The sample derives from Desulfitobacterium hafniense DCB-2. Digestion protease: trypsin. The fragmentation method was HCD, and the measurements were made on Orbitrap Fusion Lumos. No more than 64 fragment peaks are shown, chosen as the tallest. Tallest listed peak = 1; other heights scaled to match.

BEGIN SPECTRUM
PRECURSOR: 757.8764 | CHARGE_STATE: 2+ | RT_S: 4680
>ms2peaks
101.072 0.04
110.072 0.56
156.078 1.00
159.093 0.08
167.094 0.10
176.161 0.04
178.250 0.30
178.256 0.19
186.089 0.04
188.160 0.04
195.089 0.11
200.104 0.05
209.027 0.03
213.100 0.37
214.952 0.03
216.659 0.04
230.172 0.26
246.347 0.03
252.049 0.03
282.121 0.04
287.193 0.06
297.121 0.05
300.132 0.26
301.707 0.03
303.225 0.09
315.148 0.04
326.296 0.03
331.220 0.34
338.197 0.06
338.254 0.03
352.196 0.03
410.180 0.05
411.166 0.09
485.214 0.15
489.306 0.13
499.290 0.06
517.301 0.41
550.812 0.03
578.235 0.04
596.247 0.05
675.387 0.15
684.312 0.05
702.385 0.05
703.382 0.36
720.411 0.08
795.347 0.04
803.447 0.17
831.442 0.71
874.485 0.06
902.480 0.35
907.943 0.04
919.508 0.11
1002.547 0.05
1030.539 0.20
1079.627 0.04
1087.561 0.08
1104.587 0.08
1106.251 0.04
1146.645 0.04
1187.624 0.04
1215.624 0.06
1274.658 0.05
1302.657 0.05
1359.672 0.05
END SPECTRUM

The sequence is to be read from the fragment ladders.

Given a precursor m/z of 757.8764 and a charge of 2+, the neutral mass equals 1513.738 Da.

y-ion ladder, read starting at the C-terminus, from H2O plus a proton (19.018):
y1 156.078: +137.060 = H
y2 213.100: +57.022 = G
y3 300.132: +87.032 = S
y5 485.214: +185.082 = tentatively A + N, or G + Q, order unknown
y7 684.312: +199.098 = tentatively A + Q, order unknown
From the last y ion to the whole peptide (MH+): 830.43 = an open gap

b series | from N-terminus | start H+ (1.007):
b1 331.220: +330.213 = T with the terminal +229.16
b2 517.301: +186.081 = W
b3 703.382: +186.081 = W
b4 831.442: +128.060 = Q
b5 902.480: +71.038 = A
b6 1030.539: +128.059 = Q
b7 1087.561: +57.022 = G
b8 1215.624: +128.063 = Q
b9 1302.657: +87.033 = S
b10 1359.672: +57.015 = G
How far from the last b ion to MH+ minus water? 137.06 = H

Calculated mass 1513.727 Da; matched peptide (tmt)-TWWQAQGQSGH.

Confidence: 0.99
Annotated peaks: 156.078 y1, 213.100 y2, 300.132 y3, 485.214 y5, 684.312 y7, 331.220 b1, 517.301 b2, 703.382 b3, 831.442 b4, 902.480 b5, 1030.539 b6, 1087.561 b7, 1215.624 b8, 1302.657 b9, 1359.672 b10, 195.089 y2-H2O, 282.121 y3-H2O, 410.180 y4-H2O, 411.166 y4-NH3, 596.247 y6-NH3, 795.347 y8-NH3, 499.290 b2-H2O, 303.225 a1, 489.306 a2, 675.387 a3, 803.447 a4, 874.485 a5, 1002.547 a6, 1187.624 a8, 1274.658 a9, 186.089 internal-QG, 200.104 internal-QA, 315.148 internal-WQ, 101.072 imm Q, 110.072 imm H, 159.093 imm W, 230.172 tag ion